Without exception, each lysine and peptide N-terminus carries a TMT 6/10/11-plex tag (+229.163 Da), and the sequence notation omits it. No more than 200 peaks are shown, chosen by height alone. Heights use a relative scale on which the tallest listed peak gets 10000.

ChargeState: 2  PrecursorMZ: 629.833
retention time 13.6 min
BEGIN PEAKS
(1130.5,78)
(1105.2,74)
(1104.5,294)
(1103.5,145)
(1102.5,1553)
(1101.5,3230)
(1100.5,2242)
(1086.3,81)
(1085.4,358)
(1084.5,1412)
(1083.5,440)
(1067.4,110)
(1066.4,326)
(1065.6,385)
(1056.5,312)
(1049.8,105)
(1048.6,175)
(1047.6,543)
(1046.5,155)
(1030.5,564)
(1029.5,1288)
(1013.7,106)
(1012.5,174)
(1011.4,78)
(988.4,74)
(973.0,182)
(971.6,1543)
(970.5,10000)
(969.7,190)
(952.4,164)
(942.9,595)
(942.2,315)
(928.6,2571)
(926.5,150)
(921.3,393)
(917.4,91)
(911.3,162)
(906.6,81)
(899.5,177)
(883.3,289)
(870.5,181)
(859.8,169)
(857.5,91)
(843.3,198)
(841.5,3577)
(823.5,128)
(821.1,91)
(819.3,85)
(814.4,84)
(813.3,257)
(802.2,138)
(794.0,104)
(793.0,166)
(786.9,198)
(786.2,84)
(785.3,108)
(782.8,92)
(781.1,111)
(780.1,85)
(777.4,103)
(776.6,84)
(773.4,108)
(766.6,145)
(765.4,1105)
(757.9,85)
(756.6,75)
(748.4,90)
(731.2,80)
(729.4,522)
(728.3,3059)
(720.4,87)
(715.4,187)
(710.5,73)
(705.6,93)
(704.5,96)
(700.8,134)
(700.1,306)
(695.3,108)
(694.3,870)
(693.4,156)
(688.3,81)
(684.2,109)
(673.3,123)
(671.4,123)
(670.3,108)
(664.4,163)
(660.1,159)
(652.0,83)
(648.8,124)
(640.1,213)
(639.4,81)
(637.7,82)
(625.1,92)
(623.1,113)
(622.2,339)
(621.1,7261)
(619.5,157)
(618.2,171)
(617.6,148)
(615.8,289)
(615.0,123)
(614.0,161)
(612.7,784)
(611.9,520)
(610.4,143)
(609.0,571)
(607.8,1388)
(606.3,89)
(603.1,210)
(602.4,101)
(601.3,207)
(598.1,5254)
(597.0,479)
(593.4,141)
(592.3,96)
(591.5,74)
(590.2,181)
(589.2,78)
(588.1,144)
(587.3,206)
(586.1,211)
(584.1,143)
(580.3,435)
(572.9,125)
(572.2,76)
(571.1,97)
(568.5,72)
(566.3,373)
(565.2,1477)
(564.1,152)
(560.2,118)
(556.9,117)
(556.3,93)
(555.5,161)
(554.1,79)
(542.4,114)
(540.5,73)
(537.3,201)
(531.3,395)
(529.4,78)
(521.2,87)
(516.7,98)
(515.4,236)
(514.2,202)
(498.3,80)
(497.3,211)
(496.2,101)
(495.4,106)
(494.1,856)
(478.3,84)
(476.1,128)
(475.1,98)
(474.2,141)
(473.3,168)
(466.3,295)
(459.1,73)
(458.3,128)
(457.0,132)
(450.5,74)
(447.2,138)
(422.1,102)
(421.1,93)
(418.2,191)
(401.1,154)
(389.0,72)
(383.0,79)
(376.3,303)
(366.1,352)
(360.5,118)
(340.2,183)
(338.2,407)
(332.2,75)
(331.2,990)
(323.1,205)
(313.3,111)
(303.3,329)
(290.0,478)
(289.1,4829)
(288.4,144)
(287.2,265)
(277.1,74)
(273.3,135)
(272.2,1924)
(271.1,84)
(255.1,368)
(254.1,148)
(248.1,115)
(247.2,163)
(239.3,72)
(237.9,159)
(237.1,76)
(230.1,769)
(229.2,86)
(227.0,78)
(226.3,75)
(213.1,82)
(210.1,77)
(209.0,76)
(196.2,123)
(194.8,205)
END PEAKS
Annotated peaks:
  970.5 b6
  621.1 prec-H2O++
  289.1 y2
  841.5 b5
  728.3 b4
  272.2 y2-NH3
  971.6 b6 isotope
  565.2 b3
  1084.5 b7
  765.4 y6
  331.2 b1
  694.3 y5
  494.1 b2
  729.4 b4 isotope
  531.3 y4
  566.3 b3 isotope
  1085.4 b7 isotope
  303.3 a1
  1056.5 a7
  466.3 a2
  514.2 y4-NH3
  537.3 a3
  766.6 y6 isotope
  695.3 y5 isotope
Hits:
* TYAYLENR, probability 99%
PTMs: only the fixed ones
Calculated mass: 1257.6556 Da
Share of listed intensity explained: 48%
Bonds covered: 7 of 7
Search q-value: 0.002
Precursor neutral mass: 1257.651 Da
Stretches of unproven order: none

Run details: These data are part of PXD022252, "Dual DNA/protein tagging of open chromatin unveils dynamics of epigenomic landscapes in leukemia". The biological material was derived from Homo sapiens. Conditions of this sample: material: nuclear lysate; extract: streptavidin enrichment of biotin-tagged chromatin proteins. The proteins underwent trypsin digestion. MS2 spectra: CID, acquired on LTQ Orbitrap. Fragments were measured at unit resolution, so match them within 0.5 m/z.